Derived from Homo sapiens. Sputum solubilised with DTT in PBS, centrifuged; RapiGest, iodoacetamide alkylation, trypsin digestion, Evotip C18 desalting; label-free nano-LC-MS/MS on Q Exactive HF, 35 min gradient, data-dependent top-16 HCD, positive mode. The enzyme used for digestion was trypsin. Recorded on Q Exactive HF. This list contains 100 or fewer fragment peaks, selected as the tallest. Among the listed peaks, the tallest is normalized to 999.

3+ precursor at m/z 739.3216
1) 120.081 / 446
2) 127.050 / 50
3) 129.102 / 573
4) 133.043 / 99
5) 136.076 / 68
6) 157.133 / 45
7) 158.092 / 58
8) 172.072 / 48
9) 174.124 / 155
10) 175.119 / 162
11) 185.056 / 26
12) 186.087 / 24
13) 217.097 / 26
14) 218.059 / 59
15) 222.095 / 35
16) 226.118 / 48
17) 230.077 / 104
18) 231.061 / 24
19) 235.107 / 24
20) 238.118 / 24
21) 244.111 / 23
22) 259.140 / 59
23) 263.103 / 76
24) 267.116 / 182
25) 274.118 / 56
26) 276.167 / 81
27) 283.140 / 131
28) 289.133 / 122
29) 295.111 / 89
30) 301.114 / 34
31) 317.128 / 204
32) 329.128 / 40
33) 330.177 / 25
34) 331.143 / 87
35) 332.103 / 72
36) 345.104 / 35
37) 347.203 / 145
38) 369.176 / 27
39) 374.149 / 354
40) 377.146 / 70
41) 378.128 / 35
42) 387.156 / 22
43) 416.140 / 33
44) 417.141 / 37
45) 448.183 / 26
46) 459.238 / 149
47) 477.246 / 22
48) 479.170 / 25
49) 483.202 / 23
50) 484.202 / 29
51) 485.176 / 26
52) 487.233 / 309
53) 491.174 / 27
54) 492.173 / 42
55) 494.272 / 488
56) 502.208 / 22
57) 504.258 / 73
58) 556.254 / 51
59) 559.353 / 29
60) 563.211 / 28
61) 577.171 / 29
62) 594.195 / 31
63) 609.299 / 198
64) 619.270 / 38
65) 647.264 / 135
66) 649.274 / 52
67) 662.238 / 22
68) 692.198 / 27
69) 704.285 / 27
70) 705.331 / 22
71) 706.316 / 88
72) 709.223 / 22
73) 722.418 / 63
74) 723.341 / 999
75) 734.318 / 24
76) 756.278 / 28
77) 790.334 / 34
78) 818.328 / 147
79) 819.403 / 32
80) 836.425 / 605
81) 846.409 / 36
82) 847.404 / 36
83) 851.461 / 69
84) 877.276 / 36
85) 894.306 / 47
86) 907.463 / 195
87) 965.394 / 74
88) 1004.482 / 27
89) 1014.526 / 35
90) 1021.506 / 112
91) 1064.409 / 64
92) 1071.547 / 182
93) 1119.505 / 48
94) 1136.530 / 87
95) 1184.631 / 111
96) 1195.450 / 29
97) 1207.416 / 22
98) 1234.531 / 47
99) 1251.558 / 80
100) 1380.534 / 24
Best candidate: [Carbamidomethyl]-VC[Carbamidomethyl]GLC[Carbamidomethyl]GNFDDNAINDFATR, probability 90%
Modified residues: carbamidomethylation on the N-terminus, carbamidomethylation on C2 and carbamidomethylation on C5
Elemental formula: C91H138N28O33S2
Calculated monoisotopic mass: 2214.9423 Da
Mass error: +0.3 ppm
Explained intensity: 76%
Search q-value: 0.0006
Taxon: Homo sapiens
Order not shown by the fragments: V1-C2
Fragment annotation: 120.08 is imm. F | 129.10 is a_1 | 133.04 is imm. C(cam) | 158.09 is y_1-NH3 | 172.07 is GN internal | 175.12 is y_1 | 186.09 is NA internal | 218.06 is C[Carbamidomethyl]G internal | 230.08 is DN internal | 231.06 is DD internal | 235.11 is FD-CO internal | 259.14 is y_2-NH3 | 263.10 is FD internal | 276.17 is y_2 | 289.13 is a_2 | 301.11 is DNA internal | 317.13 is b_2 | 330.18 is y_3-NH3 | 331.14 is C[Carbamidomethyl]GL internal | 332.10 is C[Carbamidomethyl]GN internal | 345.10 is DDN internal | 347.20 is y_3 | 374.15 is b_3 | 377.15 is NFD internal | 378.13 is FDD internal | 416.14 is DDNA internal | 448.18 is NDFA internal | 459.24 is a_4 | 477.25 is y_4-NH3 | 479.17 is C[Carbamidomethyl]GNF internal | 487.23 is b_4 | 491.17 is C[Carbamidomethyl]GLC[Carbamidomethyl] internal | 492.17 is NFDD internal | 494.27 is y_4 | 609.30 is y_5 | 619.27 is a_5 | 647.26 is b_5 | 704.29 is b_6 | 705.33 is y_6-H2O | 706.32 is y_6-NH3 | 723.34 is y_6 | 790.33 is a_7 | 818.33 is b_7 | 819.40 is y_7-NH3 | 836.43 is y_7 | 907.46 is y_8 | 965.39 is b_8 | 1004.48 is y_9-NH3 | 1021.51 is y_9 | 1119.51 is y_10-NH3 | 1136.53 is y_10 | 1195.45 is b_10 | 1234.53 is y_11-NH3 | 1251.56 is y_11 | 1380.53 is b_12